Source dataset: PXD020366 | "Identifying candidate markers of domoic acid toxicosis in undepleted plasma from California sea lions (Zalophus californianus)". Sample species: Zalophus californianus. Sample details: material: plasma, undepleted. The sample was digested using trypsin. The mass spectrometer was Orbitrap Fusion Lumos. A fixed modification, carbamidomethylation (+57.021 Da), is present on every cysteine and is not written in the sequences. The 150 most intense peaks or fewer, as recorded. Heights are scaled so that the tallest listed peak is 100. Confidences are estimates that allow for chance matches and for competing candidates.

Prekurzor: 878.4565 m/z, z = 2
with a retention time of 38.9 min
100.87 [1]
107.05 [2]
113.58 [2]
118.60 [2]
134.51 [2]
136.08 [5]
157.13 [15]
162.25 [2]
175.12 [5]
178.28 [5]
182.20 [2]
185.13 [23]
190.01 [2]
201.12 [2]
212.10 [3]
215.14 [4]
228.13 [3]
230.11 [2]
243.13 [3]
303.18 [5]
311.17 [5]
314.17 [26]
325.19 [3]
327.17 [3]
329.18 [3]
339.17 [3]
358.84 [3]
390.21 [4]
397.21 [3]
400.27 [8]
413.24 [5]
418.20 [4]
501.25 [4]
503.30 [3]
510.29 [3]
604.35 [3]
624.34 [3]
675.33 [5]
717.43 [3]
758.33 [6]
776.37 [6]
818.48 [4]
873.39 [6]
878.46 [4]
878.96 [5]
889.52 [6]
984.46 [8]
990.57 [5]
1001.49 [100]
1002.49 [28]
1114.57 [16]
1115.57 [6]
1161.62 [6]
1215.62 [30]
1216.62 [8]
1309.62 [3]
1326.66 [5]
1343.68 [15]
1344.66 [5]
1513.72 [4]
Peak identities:
- 400.27: y3
- 675.33: y5
- 776.37: y6
- 1001.49: y8
- 501.25: y8^2+
- 1114.57: y9
- 1215.62: y10
- 1343.68: y11
- 185.13: b2
- 314.17: b3
- 413.24: b4
- 984.46: y8-NH3
- 1326.66: y11-NH3
- 624.34: b6-H2O
- 157.13: a2
- 878.46: parent^2+
- 215.14: internal-TL
- 228.13: internal-VQ
- 230.11: internal-QT
- 243.13: internal-LE
- 327.17: internal-PQT
- 329.18: internal-VQT
- 758.33: internal-PQTCDR
- 1002.49: y8 M+1
- 1115.57: y9 M+1
- 1216.62: y10 M+1
Best match: ALEVQTLPQTCDRPK - 0.99
Modified residues: only the fixed ones | Molecular formula: C74H126N22O25S | Calculated mass: 1754.8985 Da | Explained intensity: 74% | Cleavages seen: 9 of 14 | Precursor neutral mass: 1754.898 Da